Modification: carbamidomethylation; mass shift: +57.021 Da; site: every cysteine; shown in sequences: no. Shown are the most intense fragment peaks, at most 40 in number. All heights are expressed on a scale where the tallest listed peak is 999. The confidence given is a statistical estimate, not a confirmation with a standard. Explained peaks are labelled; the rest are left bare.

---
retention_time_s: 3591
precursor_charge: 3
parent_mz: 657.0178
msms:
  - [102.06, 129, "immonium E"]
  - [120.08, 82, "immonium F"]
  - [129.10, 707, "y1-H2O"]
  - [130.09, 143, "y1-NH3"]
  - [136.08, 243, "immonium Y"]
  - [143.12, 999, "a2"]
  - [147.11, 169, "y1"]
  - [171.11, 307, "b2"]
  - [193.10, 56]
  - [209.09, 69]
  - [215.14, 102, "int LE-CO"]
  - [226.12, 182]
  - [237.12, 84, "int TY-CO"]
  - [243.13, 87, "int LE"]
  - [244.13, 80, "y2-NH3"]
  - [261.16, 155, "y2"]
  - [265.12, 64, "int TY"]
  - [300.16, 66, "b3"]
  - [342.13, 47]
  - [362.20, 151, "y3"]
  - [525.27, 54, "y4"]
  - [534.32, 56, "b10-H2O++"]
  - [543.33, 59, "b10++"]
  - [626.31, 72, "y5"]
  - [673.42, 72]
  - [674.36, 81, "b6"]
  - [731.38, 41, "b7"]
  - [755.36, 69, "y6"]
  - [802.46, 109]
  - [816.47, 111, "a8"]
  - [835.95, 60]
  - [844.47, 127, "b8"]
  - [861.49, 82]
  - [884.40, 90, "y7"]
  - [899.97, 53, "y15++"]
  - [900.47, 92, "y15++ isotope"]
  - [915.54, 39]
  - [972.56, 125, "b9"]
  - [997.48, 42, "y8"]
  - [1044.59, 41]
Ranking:
1) GLEAFRGLKLEETYTNK - secure
Chemical formula: C88H141N23O28
Explained intensity: 86%
Taxon: Mus musculus
Neutral mass: 1968.032 Da

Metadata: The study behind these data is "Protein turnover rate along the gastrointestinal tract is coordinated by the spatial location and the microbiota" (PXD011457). Organism(s): Mus musculus. The sample: fraction: SAX fraction pH 3. Proteins were proteolysed with trypsin. Fragmented using HCD.